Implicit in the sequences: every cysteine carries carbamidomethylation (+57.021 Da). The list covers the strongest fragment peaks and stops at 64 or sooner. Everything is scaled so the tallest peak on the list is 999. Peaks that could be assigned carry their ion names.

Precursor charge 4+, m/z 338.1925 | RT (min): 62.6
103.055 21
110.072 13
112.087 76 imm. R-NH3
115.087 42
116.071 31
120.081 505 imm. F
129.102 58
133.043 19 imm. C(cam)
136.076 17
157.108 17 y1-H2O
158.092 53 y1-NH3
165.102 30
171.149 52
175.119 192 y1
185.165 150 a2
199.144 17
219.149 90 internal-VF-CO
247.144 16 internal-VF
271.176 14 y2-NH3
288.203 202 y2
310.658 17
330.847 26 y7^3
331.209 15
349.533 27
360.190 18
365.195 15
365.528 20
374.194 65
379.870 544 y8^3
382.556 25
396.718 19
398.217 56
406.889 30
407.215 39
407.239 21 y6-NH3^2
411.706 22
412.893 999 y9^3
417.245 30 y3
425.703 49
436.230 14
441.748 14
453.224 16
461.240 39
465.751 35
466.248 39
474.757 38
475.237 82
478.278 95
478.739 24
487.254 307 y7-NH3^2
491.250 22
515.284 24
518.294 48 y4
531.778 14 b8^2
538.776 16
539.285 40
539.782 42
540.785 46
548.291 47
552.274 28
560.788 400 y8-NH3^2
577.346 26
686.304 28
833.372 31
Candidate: LVFCRRTELR (confidence 99%)
Molecular formula: C58H100N20O15S
Source protein: Defensin alpha 4 (DEFA4, P12838)
Precursor neutral mass: 1348.741 Da

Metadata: The biological material was derived from Homo sapiens. Sample conditions: method: Q Exactive, nanoUPLC C18, data-dependent MS/MS; material: archaeological dental calculus; extract: FASP tryptic peptides. Enzyme: trypsin. Precursors were fragmented using HCD.